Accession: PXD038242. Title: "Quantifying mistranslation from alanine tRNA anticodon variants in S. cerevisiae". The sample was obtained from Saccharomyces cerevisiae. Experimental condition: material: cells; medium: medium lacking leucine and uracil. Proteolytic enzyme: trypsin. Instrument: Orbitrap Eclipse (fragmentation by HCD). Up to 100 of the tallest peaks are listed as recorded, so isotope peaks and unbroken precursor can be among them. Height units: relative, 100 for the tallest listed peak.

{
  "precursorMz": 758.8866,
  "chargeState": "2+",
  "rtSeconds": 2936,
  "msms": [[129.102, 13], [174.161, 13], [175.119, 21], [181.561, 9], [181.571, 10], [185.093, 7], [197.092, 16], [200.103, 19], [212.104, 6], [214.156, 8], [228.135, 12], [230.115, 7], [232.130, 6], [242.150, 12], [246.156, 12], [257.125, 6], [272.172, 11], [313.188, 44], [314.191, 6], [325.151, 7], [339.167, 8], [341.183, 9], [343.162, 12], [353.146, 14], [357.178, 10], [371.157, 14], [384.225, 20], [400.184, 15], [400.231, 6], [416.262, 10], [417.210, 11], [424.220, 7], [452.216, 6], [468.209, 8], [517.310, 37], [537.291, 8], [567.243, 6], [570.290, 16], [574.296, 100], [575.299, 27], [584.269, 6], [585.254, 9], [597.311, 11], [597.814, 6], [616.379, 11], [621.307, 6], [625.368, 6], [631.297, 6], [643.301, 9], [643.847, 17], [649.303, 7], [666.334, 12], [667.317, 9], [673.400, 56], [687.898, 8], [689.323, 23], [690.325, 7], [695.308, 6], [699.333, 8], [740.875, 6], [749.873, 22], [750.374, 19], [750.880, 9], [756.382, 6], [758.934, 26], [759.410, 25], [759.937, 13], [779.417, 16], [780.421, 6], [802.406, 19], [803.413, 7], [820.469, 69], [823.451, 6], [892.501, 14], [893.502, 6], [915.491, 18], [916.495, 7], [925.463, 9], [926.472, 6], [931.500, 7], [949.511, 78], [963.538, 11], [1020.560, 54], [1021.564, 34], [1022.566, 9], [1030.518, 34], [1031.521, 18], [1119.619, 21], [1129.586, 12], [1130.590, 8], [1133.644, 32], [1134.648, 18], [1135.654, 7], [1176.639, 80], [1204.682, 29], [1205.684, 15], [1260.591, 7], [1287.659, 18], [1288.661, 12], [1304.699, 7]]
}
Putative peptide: QTGTVDLLDPTSNR
Probability correct: 0.99
Protein: PAN2-PAN3 deadenylation complex catalytic subunit PAN2 (PAN2, P53010); Position in protein: 177-190; Species: Saccharomyces cerevisiae; Observed mass: 1515.759 Da
Annotation:
175.119	y1
212.104	b2-H2O
230.115	b2
371.157	b4-NH3
400.184	internal PTSN
574.296	y5
575.299	y5 M+1
584.269	b6-H2O
585.254	b6-NH3
689.323	y6
690.325	y6 M+1
749.873	p-H2O 2+
750.374	p-H2O 2+ M+1
750.880	p-H2O 2+ M+2
802.406	y7
803.413	y7 M+1
915.491	y8
916.495	y8 M+1
925.463	b9-H2O
926.472	b9-H2O M+1
1030.518	y9
1031.521	y9 M+1
1129.586	y10
1130.590	y10 M+1
1287.659	y12
1288.661	y12 M+1